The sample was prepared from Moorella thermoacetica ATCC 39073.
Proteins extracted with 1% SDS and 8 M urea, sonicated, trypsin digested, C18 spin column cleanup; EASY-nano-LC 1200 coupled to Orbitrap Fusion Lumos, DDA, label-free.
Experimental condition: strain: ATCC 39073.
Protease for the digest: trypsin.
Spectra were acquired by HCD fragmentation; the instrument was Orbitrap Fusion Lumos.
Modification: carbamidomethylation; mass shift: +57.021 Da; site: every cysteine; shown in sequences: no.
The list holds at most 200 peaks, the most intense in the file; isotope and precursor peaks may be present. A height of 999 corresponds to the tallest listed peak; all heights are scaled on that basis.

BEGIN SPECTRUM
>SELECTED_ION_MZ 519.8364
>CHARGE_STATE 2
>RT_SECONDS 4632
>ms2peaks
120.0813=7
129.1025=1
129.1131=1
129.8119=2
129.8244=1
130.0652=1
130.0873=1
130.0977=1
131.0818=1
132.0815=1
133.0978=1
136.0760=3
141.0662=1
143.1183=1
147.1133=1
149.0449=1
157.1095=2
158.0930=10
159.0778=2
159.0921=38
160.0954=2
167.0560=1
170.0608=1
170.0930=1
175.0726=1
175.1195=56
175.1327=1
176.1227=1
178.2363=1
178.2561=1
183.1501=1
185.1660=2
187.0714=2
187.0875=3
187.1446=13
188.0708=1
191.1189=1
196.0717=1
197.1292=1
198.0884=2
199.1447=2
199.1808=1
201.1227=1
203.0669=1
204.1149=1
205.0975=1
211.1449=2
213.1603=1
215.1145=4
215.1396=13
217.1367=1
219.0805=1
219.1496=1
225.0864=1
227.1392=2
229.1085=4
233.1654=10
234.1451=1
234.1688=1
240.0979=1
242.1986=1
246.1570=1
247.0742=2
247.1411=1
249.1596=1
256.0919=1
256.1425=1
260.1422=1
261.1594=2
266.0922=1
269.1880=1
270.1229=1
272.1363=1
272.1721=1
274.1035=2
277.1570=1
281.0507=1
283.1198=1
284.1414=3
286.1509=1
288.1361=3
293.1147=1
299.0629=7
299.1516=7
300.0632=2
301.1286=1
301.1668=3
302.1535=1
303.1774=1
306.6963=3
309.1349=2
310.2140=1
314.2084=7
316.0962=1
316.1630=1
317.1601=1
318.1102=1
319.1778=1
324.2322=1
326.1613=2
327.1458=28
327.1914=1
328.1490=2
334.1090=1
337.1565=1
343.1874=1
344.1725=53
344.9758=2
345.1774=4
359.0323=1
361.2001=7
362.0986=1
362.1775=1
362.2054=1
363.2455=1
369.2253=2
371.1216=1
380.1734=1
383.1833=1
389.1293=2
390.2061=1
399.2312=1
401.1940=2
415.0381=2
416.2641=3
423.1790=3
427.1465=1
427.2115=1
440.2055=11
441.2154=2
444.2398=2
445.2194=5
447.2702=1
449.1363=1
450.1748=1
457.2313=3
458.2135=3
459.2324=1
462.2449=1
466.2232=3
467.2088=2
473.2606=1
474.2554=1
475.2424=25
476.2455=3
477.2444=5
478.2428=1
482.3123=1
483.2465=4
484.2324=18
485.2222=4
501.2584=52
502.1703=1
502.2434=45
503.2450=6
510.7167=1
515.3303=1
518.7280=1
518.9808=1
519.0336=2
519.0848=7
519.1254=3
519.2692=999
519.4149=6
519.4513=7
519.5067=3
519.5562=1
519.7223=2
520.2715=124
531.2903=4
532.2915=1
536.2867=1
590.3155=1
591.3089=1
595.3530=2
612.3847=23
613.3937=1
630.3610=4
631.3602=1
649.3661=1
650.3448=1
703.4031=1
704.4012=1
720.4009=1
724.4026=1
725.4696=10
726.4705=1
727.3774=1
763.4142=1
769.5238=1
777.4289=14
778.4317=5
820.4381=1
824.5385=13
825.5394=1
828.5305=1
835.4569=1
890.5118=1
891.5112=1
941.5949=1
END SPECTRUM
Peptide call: TLVLPLINR
Posterior probability: 98%
Modified residues: none
Formula: C48H87N13O12
Monoisotopic mass: 1037.6597 Da
Explained intensity: 9%
Backbone bonds with an ion: 5 of 8
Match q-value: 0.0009
Precursor neutral mass: 1037.658 Da
Order taken from the database: T1-L2, L6-N8
Annotation: Imm-R 129.1131 | y1-H2O 157.1095 | y1-NH3 158.0930 | y1 175.1195 | y1 isotope 176.1227 | a2 187.1446 | b2-H2O 197.1292 | b2 215.1396 | y2-NH3 272.1363 | y5^2+ 306.6963 | int VLP 310.2140 | b3 314.2084 | y4 515.3303 | y5-NH3 595.3530 | y5 612.3847 | y5 isotope 613.3937 | y6 725.4696 | y6 isotope 726.4705 | y7 824.5385 | y7 isotope 825.5394